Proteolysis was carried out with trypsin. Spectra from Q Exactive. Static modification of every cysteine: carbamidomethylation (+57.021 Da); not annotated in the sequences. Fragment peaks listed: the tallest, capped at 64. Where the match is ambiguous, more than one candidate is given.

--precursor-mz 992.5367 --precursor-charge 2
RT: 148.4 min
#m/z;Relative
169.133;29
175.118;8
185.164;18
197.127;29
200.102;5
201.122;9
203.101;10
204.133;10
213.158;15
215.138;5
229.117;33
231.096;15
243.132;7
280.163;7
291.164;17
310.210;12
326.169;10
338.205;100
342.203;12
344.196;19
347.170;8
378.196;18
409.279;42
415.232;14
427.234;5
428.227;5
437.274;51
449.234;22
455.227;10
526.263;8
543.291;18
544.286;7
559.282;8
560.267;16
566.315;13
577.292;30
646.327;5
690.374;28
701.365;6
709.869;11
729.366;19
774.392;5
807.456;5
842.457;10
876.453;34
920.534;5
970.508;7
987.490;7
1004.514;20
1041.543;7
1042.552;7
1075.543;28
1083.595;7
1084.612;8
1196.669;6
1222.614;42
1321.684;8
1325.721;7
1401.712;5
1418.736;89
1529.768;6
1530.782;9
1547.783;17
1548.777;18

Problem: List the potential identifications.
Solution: [Gln->pyro-Glu]-QILVEPVFAQWIQASSGK (99%)

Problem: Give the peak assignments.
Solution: [(204.133, "y2+"), (291.164, "y3+"), (378.196, "y4+"), (449.234, "y5+"), (577.292, "y6+"), (690.374, "y7+"), (876.453, "y8+"), (1004.514, "y9+"), (1075.543, "y10+"), (1222.614, "y11+"), (1321.684, "y12+"), (1418.736, "y13+"), (709.869, "y13++"), (1547.783, "y14+"), (774.392, "y14++"), (338.205, "b3+"), (437.274, "b4+"), (566.315, "b5+"), (559.282, "y6-H2O+"), (560.267, "y6-NH3+"), (987.490, "y9-NH3+"), (1401.712, "y13-NH3+"), (701.365, "y13-NH3++"), (1529.768, "y14-H2O+"), (197.127, "a2+"), (310.210, "a3+"), (409.279, "a4+"), (185.164, "int(LV-CO)"), (200.102, "int(AQ)"), (201.122, "int(VE-CO)"), (213.158, "int(LV)"), (229.117, "int(VE)"), (326.169, "int(VEP)"), (342.203, "int(LVE)"), (344.196, "int(PVF)"), (347.170, "int(FAQ)"), (415.232, "int(PVFA)"), (428.227, "int(QWI)"), (543.291, "int(PVFAQ)"), (729.366, "int(PVFAQW)"), (1530.782, "y14-H2O+ isotope"), (1548.777, "y14+ isotope")]